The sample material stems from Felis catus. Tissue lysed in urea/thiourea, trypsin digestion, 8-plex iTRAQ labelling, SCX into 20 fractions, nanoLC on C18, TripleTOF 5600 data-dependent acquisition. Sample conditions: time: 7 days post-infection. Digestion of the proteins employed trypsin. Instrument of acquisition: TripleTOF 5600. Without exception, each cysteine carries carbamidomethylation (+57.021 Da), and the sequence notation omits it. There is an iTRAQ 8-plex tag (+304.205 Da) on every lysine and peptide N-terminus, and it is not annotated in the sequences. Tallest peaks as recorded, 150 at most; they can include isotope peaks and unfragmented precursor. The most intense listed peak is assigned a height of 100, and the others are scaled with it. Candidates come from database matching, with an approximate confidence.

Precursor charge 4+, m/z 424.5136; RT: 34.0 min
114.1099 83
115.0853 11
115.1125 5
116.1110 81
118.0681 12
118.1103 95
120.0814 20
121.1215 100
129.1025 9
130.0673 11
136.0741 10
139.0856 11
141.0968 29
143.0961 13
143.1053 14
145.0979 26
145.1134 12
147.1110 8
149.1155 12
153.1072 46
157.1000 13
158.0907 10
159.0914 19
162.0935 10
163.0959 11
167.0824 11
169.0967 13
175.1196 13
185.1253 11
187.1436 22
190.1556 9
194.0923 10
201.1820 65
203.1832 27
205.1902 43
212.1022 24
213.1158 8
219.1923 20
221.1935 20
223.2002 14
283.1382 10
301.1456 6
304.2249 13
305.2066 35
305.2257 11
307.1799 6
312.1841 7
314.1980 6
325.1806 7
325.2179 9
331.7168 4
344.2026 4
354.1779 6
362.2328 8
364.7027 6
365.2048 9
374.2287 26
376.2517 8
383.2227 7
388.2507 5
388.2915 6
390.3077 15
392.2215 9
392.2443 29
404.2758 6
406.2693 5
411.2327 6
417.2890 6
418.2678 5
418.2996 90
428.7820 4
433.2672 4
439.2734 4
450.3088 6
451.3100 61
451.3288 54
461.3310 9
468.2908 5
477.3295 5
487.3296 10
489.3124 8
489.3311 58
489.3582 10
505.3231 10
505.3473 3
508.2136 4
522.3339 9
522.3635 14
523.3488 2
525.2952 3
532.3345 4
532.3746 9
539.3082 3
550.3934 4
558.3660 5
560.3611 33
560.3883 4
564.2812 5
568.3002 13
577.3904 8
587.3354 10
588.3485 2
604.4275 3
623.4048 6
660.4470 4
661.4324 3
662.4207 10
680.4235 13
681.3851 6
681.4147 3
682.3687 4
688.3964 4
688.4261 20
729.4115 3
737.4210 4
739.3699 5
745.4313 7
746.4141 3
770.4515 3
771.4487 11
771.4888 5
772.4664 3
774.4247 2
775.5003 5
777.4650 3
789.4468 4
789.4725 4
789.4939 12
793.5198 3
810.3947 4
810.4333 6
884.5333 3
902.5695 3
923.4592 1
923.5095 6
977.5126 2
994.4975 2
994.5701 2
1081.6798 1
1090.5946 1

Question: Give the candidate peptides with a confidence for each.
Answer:
* IAAQTLLGTAK (prob. 0.90)

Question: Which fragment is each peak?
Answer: y1 = 451.3100, y2 = 522.3635, y3 = 623.4048, y4 = 680.4235, y5 = 793.5198, b1 = 418.2996, b2 = 489.3311, b3 = 560.3611, b4 = 688.4261, b5 = 789.4725, b6 = 902.5695, y2-NH3 = 505.3231, y4-H2O = 662.4207, y4-H2O++ = 331.7168, y5-H2O = 775.5003, y5-H2O++ = 388.2507, b5-H2O = 771.4487, b6-H2O = 884.5333, a1 = 390.3077, a2 = 461.3310, a3 = 532.3746, reporter ion = 114.1099, reporter ion = 115.1125, reporter ion = 116.1110, reporter ion = 118.1103, reporter ion = 121.1215

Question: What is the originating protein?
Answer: Pyrroline-5-carboxylate reductase (PYCR3, A0ABI7VU80), residues 211 to 221.